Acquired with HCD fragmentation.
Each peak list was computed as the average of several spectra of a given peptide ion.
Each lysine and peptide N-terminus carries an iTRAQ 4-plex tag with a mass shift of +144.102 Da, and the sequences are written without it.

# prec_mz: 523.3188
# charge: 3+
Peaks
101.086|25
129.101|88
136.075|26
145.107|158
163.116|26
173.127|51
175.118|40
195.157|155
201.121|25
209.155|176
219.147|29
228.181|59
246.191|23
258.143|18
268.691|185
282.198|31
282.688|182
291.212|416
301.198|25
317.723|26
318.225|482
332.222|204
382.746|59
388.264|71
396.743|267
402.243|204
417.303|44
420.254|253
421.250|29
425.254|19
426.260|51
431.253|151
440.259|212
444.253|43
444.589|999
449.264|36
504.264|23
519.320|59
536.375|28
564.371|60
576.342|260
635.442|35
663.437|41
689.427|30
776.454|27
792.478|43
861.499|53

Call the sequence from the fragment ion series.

For precursor m/z 523.3188 and charge 3+: neutral mass 1566.935 Da.

y-ion ladder, read starting at the C-terminus, from H2O plus a proton (19.018):
y1 291.212: +272.194 = K(+144.10)
y2 420.254: +129.042 = E
y3 519.320: +99.066 = V
y4 576.342: +57.022 = G
y5 689.427: +113.085 = L/I
y6 776.454: +87.027 = S
Remaining mass between the last y ion and MH+: 791.49 = residues left unassigned

b ladder as read from the N-terminus, with a proton (1.007) as the base:
b1 417.303: +416.296 = K(+144.10) with the terminal +144.10
b2 564.371: +147.068 = F
b3 663.437: +99.066 = V
b4 792.478: +129.041 = E

Peptide: KFVESLGVEK | calculated mass: 1566.935 Da. Caveat: nothing in these steps tells L from I.

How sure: 99%
Identified fragments:
291.212  y1
420.254  y2
519.320  y3
576.342  y4
689.427  y5
776.454  y6
417.303  b1
209.155  b1²⁺
564.371  b2
282.688  b2²⁺
663.437  b3
332.222  b3²⁺
792.478  b4
396.743  b4²⁺
440.259  b5²⁺
402.243  y2-H2O
861.499  b5-H2O
431.253  b5-H2O²⁺
536.375  a2
635.442  a3
173.127  SL-CO internal
201.121  SL internal
258.143  SLG internal
145.107  cleaved tag
421.250  y2 13C